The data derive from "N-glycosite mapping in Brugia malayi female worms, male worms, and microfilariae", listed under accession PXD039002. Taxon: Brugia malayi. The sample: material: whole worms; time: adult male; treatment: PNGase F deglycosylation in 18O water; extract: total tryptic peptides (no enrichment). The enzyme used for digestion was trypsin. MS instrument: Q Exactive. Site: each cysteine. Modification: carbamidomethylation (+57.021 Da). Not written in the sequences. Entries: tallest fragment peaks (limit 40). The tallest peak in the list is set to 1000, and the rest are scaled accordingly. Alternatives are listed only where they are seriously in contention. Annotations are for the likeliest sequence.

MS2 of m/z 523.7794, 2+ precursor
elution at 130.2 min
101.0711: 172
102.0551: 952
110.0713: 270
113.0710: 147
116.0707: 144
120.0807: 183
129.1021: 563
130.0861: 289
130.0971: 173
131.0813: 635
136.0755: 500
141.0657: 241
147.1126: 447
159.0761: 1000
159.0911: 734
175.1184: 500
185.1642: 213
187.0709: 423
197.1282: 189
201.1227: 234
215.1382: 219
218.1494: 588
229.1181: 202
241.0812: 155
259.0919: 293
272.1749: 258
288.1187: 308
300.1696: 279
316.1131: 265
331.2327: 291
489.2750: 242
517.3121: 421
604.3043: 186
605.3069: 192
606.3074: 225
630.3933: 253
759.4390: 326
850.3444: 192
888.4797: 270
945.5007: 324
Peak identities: 147.1126 y1 | 218.1494 y2 | 331.2327 y3 | 517.3121 y4 | 630.3933 y5 | 759.4390 y6 | 888.4797 y7 | 945.5007 y8 | 159.0761 b2 | 288.1187 b3 | 129.1021 y1-H2O | 130.0861 y1-NH3 | 201.1227 y2-NH3 | 141.0657 b2-H2O | 131.0813 a2 | 187.0709 int(GE) | 241.0812 int(EE-H2O) | 259.0919 int(EE) | 272.1749 int(IW-CO) | 300.1696 int(IW) | 316.1131 int(GEE) | 102.0551 imm E | 159.0911 imm W
Assignment: TGEEIWLAK (99%)
Modified residues: none
Elemental formula: C48H75N11O15
Monoisotopic mass: 1045.5444 Da
Error: -0.2 ppm
Intensity explained: 71%
Bonds covered: 8 of 8
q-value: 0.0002
Organism: Brugia malayi
Stretches of unproven order: none